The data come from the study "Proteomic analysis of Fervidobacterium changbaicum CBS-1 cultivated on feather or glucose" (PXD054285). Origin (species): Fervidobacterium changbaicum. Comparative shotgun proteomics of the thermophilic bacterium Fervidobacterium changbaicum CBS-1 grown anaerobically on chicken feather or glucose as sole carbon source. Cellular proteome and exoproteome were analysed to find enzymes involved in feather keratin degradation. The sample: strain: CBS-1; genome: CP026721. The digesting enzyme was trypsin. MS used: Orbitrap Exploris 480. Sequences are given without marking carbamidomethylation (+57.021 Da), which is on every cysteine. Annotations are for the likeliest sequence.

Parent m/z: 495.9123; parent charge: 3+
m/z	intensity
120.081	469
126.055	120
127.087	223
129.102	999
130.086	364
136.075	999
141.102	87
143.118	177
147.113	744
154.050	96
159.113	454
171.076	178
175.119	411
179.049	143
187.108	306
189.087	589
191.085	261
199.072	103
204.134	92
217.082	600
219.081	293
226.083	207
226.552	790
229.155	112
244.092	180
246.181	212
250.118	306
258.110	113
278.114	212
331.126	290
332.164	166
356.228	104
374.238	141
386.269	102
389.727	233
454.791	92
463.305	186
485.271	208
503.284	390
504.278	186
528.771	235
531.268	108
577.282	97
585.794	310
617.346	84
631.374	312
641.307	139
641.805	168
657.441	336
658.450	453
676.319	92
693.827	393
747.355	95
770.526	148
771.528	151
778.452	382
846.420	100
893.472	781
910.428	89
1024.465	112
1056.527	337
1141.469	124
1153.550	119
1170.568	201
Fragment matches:
* 147.113 = y1 +K
* 246.181 = y2 +V
* 374.238 = y3 +Q
* 503.284 = y4 +E
* 631.374 = y5 +K
* 778.452 = y6 +F
* 389.727 = y6++
* 893.472 = y7 +D
* 1056.527 = y8 +Y
* 528.771 = y8++
* 1170.568 = y9 +N
* 585.794 = y9++
* 693.827 = y11++ +SE
* 187.108 = b2 +VS
* 129.102 = y1-H2O
* 130.086 = y1-NH3
* 229.155 = y2-NH3
* 356.228 = y3-H2O
* 485.271 = y4-H2O
* 1153.550 = y9-NH3
* 577.282 = y9-NH3++
* 641.307 = y10-H2O++
* 641.805 = y10-NH3++
* 159.113 = a2
* 189.087 = internal SE-CO
* 199.072 = internal SE-H2O
* 217.082 = internal SE
* 226.083 = internal EN-H2O
* 244.092 = internal EN
* 250.118 = internal NY-CO
* 258.110 = internal EQ
* 278.114 = internal NY
* 331.126 = internal SEN
* 120.081 = immonium F
* 136.075 = immonium Y
Candidate peptides:
  VSENYDFKEQVK (0.99)
Mods: none | Chemical formula: C66H100N16O23 | Theoretical neutral mass: 1484.7147 Da | Cleavages seen: 11 of 11 | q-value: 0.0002 | Protein's organism: Fervidobacterium changbaicum | Measured neutral mass: 1484.715 Da | Order taken from the database: none